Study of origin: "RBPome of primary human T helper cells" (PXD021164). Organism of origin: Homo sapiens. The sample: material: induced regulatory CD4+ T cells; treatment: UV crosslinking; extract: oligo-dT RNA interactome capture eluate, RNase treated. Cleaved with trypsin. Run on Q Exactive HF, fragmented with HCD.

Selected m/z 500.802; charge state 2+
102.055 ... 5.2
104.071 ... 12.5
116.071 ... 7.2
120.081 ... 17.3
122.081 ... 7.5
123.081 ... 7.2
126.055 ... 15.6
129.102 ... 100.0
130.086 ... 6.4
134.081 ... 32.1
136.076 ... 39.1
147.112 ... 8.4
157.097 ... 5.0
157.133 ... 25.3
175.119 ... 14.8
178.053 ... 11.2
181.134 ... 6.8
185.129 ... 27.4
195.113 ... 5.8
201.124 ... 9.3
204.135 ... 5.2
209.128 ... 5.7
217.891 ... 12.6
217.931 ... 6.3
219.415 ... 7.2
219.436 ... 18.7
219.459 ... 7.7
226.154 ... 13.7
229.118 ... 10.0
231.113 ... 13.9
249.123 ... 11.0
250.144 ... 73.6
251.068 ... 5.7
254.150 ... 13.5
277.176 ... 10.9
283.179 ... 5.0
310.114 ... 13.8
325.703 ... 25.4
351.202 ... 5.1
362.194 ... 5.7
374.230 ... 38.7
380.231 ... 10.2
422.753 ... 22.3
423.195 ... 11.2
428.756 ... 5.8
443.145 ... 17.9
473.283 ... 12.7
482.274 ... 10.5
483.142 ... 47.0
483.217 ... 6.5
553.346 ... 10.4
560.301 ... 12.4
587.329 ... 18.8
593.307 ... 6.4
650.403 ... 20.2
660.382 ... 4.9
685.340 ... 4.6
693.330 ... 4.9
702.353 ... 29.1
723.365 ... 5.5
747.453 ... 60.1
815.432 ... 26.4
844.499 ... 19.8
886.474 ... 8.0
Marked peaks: 175.119 [y1]; 553.346 [y5]; 277.176 [y5^2]; 650.403 [y6]; 325.703 [y6^2]; 747.453 [y7]; 374.230 [y7^2]; 844.499 [y8]; 422.753 [y8^2]; 157.097 [b1]; 254.150 [b2]; 351.202 [b3]; 129.102 [a1]; 226.154 [a2]
Call: [Carbamidomethyl]-VPPPPPIAR (more likely than not, 65%)